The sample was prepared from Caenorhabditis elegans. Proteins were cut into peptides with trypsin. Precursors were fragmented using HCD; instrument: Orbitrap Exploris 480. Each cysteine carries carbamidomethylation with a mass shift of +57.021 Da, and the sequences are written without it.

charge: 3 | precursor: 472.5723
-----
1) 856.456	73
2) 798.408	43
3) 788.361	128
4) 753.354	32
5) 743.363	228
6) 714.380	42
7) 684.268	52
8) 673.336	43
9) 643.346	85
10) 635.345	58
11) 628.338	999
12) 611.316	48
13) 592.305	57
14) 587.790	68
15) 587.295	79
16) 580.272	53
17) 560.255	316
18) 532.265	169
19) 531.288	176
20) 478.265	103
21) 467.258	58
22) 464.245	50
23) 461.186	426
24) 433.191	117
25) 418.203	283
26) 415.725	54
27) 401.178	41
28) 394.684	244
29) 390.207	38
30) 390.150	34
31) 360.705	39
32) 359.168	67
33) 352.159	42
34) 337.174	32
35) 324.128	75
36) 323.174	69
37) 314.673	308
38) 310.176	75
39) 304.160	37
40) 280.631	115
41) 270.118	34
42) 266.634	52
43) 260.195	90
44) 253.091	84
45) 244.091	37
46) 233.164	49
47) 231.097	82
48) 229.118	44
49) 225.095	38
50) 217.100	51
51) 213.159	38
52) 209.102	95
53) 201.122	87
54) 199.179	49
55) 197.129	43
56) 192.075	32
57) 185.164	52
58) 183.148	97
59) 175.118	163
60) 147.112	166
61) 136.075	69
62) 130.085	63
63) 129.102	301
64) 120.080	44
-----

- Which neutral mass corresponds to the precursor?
  Applying (m/z − 1.00728) × 3 yields 1414.695 Da.

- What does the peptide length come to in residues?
  Residues: 12.

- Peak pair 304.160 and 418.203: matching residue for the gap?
  Observed difference: 114.043. Matching residue: asparagine (N). Residue mass: 114.043.

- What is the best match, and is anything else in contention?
  AHDHVIDPINER 0.99

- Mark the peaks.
  628.34  y_5
461.19  b_4
560.26  b_5
314.67  y_5^2+
418.20  y_3
394.68  b_7^2+
743.36  y_6
531.29  y_4
175.12  y_1
788.36  b_7
433.19  a_4
280.63  b_5^2+
478.27  y_8^2+
209.10  b_2
201.12  int ID-CO
253.09  int HD
231.10  b_4^2+
324.13  b_3
856.46  y_7
185.16  int VI-CO
611.32  y_5-NH3
229.12  int ID
673.34  b_6
352.16  int DHV
401.18  y_3-NH3
213.16  int VI
225.10  int HD-CO
304.16  y_2
244.09  int NE
390.15  int HDH
337.17  b_6^2+

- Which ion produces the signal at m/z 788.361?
  m/z 788.361 is identified as b_7, representing the first 7 residues (AHDHVID), charge 1+.

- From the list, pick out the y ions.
  y1, y2, y3, y4, y5, y6, y7 and y8.